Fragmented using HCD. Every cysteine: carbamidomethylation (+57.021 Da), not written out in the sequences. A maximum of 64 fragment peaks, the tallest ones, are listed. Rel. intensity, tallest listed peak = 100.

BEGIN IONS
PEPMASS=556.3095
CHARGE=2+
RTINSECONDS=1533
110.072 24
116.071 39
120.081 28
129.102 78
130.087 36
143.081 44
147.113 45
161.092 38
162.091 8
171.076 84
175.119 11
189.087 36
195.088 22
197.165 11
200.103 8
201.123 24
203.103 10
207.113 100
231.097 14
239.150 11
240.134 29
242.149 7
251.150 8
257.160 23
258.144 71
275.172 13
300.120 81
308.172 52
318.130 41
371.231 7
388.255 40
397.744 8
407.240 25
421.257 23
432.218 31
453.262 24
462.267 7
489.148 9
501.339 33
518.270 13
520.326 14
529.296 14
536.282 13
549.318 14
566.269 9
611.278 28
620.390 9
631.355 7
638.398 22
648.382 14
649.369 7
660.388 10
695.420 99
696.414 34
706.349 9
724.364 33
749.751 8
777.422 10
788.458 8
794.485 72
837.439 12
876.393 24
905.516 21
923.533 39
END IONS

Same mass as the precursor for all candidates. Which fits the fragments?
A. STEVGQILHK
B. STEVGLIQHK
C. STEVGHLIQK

The peptide is STEVGHLIQK (C). Matched b and y ions stand at 9 for A, 9 for B and 15 for C.

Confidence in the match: 99%
Interpreted peaks:
y(6)	695.420
b(2)-H2O	171.076
b(3)-H2O	300.120
y(1)-H2O	129.102
y(7)	794.485
y(2)-NH3	258.144
int. GHL	308.172
y(1)	147.113
b(3)	318.130
y(3)	388.255
y(8)	923.533
a(2)	161.092
y(1)-NH3	130.087
b(2)	189.087
y(4)	501.339
b(7)	724.364
b(6)	611.278
int. VGHL	407.240
y(8)-H2O++	453.262
imm. H	110.072
int. GHLI	421.257
y(2)-H2O	257.160
y(5)	638.398
int. GH	195.088
y(8)-H2O	905.516
int. TE	231.097
y(2)	275.172
b(8)	837.439
int. TE-CO	203.103
b(7)-H2O	706.349
y(7)++	397.744
int. HL	251.150
int. IQ	242.149
y(3)-NH3	371.231
y(8)++	462.267